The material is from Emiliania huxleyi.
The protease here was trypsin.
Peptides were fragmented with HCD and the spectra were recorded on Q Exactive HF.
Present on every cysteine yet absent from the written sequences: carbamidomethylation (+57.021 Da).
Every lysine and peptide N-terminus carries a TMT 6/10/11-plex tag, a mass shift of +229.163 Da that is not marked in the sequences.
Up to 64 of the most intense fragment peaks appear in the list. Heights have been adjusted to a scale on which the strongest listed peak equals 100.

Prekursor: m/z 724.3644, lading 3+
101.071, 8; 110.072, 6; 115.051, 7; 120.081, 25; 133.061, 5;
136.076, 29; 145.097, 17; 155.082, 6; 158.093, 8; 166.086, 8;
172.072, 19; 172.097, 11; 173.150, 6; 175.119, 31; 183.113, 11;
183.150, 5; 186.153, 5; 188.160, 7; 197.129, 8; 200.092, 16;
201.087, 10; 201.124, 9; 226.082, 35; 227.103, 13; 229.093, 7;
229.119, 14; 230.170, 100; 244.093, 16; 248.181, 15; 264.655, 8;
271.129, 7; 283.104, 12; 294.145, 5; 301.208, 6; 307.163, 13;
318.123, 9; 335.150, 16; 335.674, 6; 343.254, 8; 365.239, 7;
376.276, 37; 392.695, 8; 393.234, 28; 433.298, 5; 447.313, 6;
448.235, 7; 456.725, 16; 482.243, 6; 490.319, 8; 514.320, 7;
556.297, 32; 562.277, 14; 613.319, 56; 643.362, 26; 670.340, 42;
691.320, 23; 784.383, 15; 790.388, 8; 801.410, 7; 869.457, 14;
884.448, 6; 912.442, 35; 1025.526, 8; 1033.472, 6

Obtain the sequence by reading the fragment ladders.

Given a precursor m/z of 724.3644 and a charge of 3+, the neutral mass equals 2170.071 Da.

y series, read from the C-terminus, starting from water plus a proton (19.018):
y1 175.119: +156.101 = R
y2 335.150: +160.031 = C(+57.02)
y3 448.235: +113.085 = L/I
y4 562.277: +114.042 = N
y5 691.320: +129.043 = E
y6 790.388: +99.068 = V
y8 1033.472: +243.084 = a gap, perhaps D + Q, or E + N, or G + W
From the final y ion to the full peptide (MH+): 1137.61 = a stretch that the mass alone does not identify

b ladder as read from the N-terminus, with a proton (1.007) as the base:
b1 393.234: +392.227 = Y with the terminal +229.16
b2 556.297: +163.063 = Y
b3 613.319: +57.022 = G
b4 670.340: +57.021 = G
b5 784.383: +114.043 = N
b6 912.442: +128.059 = Q
b7 1025.526: +113.084 = L/I

Across the two ladders, b 1025.526 to the complement of y 1033.472: 113.09 = L/I

What the steps support is YYGGNQLL<243.084>VENLCR; they leave the rest open. Mass does not tell L from I, so L stands for either.

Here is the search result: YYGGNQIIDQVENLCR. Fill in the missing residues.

DQ weighs 243.086, for the gap of 243.084.
Calculated mass 2170.068 Da; observed 2170.071 Da.

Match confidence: 99%
Annotated peaks:
y1 +R	175.119
y2 +C	335.150
y3 +L	448.235
y4 +N	562.277
y5 +E	691.320
y6 +V	790.388
y8 +DQ	1033.472
b1 +Y	393.234
b2 +Y	556.297
b3 +G	613.319
b4 +G	670.340
b5 +N	784.383
b6 +Q	912.442
b7 +I	1025.526
y1-NH3	158.093
y2-NH3	318.123
a1	365.239
a6	884.448
GGN internal	229.093
immonium Q	101.071
immonium Y	136.076
whole tag	230.170